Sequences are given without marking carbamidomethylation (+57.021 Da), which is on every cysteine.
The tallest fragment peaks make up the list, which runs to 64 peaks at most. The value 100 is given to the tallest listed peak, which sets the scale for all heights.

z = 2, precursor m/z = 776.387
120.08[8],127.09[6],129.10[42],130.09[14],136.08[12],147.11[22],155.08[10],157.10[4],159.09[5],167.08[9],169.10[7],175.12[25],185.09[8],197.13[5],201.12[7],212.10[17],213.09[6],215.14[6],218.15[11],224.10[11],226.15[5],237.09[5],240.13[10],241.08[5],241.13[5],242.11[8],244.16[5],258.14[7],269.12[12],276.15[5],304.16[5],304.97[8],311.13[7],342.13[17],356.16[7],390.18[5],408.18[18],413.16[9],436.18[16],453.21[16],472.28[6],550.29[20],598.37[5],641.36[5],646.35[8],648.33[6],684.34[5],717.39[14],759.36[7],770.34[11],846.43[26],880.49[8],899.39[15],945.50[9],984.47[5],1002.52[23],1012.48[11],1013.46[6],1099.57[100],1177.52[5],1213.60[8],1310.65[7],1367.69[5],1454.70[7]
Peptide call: PSGPNPGVEATLQER - 99%
Mods: none
Matched intensity: 54%
Bonds covered: 12 of 14
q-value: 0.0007
Organism: Mus musculus
Observed mass: 1550.759 Da
Residues the ladder does not order: T11-Q13
Peak identities:
y10+	1099.57
y7+	846.43
y1+	175.12
y9+	1002.52
y10++	550.29
internal PN	212.10
b5-NH3+	436.18
b5+	453.21
y6+	717.39
internal GPN	269.12
b3-H2O+	224.10
internal GP	155.08
b2-H2O+	167.08
y8+	945.50
b2+	185.09
y5+	646.35
y11+	1213.60
b3+	242.11
internal SGPN	356.16
y12+	1310.65
y14+	1454.70
internal GP-CO	127.09
internal TL	215.14
y13++	684.34
y13+	1367.69
internal TL-H2O	197.13
y2+	304.16
a2+	157.10

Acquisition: Organism(s): Mus musculus. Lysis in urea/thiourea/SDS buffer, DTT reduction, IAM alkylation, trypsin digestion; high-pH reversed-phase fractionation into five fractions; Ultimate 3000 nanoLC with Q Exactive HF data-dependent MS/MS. Sample conditions: material: male germ cells; fraction: fraction 1. Proteins were proteolysed with trypsin. Precursors were fragmented using HCD; instrument: Q Exactive HF.